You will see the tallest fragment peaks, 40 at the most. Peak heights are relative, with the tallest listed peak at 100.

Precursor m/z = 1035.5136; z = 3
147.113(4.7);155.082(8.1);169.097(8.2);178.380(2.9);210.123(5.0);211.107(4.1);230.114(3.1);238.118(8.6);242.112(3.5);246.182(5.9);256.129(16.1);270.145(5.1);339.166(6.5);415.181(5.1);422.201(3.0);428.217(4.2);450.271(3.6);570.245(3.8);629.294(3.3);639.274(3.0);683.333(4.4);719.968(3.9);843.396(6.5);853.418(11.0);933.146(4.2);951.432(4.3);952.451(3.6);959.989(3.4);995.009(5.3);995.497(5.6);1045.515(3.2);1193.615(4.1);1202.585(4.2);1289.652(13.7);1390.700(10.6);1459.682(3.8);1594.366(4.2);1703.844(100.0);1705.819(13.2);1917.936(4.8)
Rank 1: ATTPASTANSDVATIPTDTPLKEENEGFVK [0.90]
Modifications: none; Chemical formula: C133H214N34O51; Theoretical neutral mass: 3103.5197 Da; Intensity explained: 63%; Cleavages seen: 9 of 29; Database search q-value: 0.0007; Protein: C-Jun-amino-terminal kinase-interacting protein 4 (SPAG9, O60271); Measured neutral mass: 3103.519 Da
Fragment ions: 1703.84 = y15 | 256.13 = b3-18 | 1289.65 = y11 | 1390.70 = y12 | 169.10 = int PA | 155.08 = b2-18 | 246.18 = y2 | 995.01 = y18^2 | 270.15 = int TPA | 415.18 = int PTDT | 147.11 = y1 | 683.33 = b8-18 | 951.43 = y8 | 1202.59 = y22^2 | 1193.62 = y22-18^2 | 450.27 = y4

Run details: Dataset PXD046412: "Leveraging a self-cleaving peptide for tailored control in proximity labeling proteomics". The sample was sourced from Homo sapiens. For digestion, trypsin was used. The instrument used was Q Exactive HF. Note that fragments of known charge are reported as if singly charged.